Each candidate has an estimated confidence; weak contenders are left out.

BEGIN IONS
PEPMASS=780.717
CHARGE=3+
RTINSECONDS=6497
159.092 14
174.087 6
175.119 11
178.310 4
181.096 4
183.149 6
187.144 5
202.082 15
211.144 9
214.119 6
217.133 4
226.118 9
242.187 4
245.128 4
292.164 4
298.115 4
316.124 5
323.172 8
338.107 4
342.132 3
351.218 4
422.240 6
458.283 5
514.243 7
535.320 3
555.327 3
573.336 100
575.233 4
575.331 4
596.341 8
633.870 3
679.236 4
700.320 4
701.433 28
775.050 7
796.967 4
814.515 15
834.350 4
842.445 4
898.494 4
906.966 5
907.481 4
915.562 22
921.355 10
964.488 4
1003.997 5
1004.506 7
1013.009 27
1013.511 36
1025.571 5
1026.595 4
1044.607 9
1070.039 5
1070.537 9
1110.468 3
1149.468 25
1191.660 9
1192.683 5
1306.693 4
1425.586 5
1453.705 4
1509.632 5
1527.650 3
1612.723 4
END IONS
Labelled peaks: 175.119 y_1 +R; 573.336 y_5; 701.433 y_6 +K; 351.218 y_6++; 814.515 y_7 +L; 915.562 y_8 +T; 458.283 y_8++; 1044.607 y_9 +E; 1191.660 y_10 +F; 596.341 y_10++; 1306.693 y_11 +D; 906.966 y_15++; 964.488 y_16++ +D; 1013.009 y_17++ +P; 1070.039 y_18++ +N; 202.082 b_2 +NS; 316.124 b_3 +N; 679.236 b_6 +PDE[+21.9819]; 921.355 b_8 +IE; 1149.468 b_10 +ID; 1425.586 b_12 +FE; 555.327 y_5-H2O; 1026.595 y_9-H2O; 1003.997 y_17-H2O++; 1004.506 y_17-NH3++; 298.115 b_3-H2O; 174.087 a_2; 775.050 precursor-NH3+++; 242.187 int(LK); 1013.511 y_17++ isotope; 1070.537 y_18++ isotope
Proposed peptide: NSNPDEIEIDFETLKPSTLR with a sodium ion in place of a proton (+21.982 Da); the site is not settled
Confidence: good, 90%
Could also be: n/a
Protein: Bromodomain-containing protein 4 (BRD4, O60885) | Residues: 646-665 | Observed mass: 2339.129 Da

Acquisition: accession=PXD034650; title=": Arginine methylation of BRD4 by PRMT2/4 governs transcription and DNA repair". The sample is from Homo sapiens. Sample details: strain: HEK293T; material: Myc-BRD4 immunoprecipitate gel band; genotype: overexpression of Myc-BRD4. Cleavage enzyme: trypsin. Recorded with HCD fragmentation (instrument: Orbitrap Fusion Lumos).